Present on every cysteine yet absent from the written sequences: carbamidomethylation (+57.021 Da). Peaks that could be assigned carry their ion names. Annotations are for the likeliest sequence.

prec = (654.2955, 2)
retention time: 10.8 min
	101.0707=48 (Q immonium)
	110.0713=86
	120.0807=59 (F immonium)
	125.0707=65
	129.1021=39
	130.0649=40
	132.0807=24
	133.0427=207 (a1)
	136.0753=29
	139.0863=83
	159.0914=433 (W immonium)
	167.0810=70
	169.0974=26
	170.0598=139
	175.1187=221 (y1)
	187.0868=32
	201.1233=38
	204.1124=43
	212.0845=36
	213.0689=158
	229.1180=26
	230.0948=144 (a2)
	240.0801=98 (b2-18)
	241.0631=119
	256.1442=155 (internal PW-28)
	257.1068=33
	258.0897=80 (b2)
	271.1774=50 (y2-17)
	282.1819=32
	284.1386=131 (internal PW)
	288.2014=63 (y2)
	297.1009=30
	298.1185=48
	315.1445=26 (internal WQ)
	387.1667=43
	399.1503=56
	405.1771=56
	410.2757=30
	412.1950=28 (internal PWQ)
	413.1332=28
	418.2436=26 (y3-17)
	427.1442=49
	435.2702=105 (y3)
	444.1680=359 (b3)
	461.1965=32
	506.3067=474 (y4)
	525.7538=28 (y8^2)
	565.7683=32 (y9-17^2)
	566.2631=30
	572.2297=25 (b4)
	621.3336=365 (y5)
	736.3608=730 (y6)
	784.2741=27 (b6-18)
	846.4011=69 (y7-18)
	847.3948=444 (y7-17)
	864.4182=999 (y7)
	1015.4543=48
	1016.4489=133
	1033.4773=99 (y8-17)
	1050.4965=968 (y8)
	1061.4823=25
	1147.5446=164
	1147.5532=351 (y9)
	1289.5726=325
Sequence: CPWQDDAFIR
Confidence: 99%
Alternatives: n/a
Calculated mass: 1306.5765 Da | Error: -0.0 ppm | Intensity explained: 76% | Cleavages seen: 9 of 9 | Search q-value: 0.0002 | Residues the ladder does not order: none

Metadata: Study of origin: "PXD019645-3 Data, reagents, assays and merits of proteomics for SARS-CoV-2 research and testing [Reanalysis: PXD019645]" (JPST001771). Recorded for this sample: material: cells. The proteins were cleaved with trypsin. The instrument was Orbitrap Fusion Lumos.